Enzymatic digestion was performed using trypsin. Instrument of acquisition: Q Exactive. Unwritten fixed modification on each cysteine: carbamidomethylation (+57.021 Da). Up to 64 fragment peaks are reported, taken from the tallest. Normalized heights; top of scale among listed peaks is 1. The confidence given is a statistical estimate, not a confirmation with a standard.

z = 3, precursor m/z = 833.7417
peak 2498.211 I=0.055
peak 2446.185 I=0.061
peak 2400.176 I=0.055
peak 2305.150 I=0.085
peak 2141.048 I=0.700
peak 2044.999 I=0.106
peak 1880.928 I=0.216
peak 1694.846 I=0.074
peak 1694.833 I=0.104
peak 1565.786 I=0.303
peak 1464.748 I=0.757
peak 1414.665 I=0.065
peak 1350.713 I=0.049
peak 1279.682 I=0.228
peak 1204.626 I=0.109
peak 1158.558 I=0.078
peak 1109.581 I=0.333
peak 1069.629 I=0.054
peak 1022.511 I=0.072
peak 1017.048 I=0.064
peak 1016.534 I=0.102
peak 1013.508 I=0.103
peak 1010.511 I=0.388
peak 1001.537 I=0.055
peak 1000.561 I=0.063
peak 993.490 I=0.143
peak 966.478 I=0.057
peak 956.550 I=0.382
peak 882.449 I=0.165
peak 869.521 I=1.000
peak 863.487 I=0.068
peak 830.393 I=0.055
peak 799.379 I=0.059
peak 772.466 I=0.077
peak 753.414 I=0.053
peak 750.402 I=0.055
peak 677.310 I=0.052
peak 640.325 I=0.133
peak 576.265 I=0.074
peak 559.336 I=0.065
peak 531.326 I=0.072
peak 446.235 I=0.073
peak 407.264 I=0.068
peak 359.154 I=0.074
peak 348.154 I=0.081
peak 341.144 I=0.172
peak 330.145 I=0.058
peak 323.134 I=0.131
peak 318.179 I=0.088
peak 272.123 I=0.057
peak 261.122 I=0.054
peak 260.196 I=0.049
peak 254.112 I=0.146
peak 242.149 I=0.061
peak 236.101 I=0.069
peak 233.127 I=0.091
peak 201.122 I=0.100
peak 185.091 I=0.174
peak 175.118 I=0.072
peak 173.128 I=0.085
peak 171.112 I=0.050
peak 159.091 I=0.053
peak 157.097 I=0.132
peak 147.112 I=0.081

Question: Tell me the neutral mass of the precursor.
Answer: Subtract 1.00728 from the m/z and multiply the result by 3: 2498.203 Da.

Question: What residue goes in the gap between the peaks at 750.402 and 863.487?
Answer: The interval measures 113.085 and matches leucine or isoleucine (L/I), residue mass 113.084.

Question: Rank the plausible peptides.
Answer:
1. SPSSPYSVETPYGFHLDLDFLK	near certain

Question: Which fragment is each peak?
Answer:
ion	m/z
y1	147.112
a2	157.097
b2	185.091
b3-H2O	254.112
y2	260.196
b3	272.123
int. SPY-H2O	330.145
b4-H2O	341.144
int. SPY	348.154
b4	359.154
y3	407.264
int. PYSVE	576.265
int. PYSVET	677.310
y6	750.402
y7	863.487
y17-H2O++	1013.508
y17++	1022.511
y10	1204.626
y12	1464.748
y13	1565.786
y14	1694.846
y16	1880.928
y18	2141.048

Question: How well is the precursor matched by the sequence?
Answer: Calculated m/z: 833.7408; error: +1.1 ppm.